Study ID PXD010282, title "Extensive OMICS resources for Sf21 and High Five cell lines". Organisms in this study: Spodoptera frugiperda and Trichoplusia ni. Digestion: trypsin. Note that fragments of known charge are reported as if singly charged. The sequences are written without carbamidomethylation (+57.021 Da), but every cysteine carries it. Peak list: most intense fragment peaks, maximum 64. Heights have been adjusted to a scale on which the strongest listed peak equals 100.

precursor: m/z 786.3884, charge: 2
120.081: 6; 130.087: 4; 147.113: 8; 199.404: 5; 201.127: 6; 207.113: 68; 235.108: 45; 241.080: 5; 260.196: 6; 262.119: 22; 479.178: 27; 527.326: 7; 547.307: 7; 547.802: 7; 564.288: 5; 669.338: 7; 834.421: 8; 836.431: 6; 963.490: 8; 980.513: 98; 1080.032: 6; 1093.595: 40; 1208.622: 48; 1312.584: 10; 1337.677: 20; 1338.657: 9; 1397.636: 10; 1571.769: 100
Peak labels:
120.081 immonium F
130.087 y1-NH3
147.113 y1
207.113 a2
235.108 b2
260.196 y2
479.178 b4
547.307 y9++
669.338 y11++
963.490 y8-NH3
980.513 y8
1093.595 y9
1208.622 y10
1312.584 b11
1337.677 y11
1571.769 prec
Putative IDs: {"SFEDIGSYREQIK": "very high, 99%"}
Mods: none
Calculated monoisotopic mass: 1570.7627 Da
Matched intensity: 84%
Cleavages seen: 6 of 12
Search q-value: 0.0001